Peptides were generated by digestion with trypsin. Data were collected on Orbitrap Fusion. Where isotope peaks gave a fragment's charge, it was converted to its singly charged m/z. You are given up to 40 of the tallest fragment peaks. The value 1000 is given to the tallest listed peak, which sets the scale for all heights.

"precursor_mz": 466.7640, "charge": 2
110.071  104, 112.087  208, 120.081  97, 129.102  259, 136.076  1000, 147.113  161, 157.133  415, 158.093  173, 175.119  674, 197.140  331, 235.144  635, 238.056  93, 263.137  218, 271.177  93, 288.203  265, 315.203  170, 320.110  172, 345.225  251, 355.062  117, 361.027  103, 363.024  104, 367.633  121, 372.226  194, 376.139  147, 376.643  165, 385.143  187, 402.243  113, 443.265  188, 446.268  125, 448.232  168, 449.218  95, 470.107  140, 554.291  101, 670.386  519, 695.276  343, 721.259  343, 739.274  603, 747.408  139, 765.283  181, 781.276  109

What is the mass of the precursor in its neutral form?
(m/z − 1.00728) × 2 = 931.513 Da.

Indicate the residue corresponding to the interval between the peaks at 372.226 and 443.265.
The residue mass of alanine (A) is 71.037, which matches the gap of 71.039.

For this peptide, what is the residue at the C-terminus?
Lysine, K.

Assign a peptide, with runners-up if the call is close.
YVVQAGPAK (0.99)

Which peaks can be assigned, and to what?
147.113 (y1+); 315.203 (y3+); 372.226 (y4+); 443.265 (y5+); 670.386 (y7+); 263.137 (b2+); 129.102 (y1-H2O+); 554.291 (y6-NH3+); 235.144 (a2+); 136.076 (immonium Y)

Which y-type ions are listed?
y1, y3, y4, y5 and y7.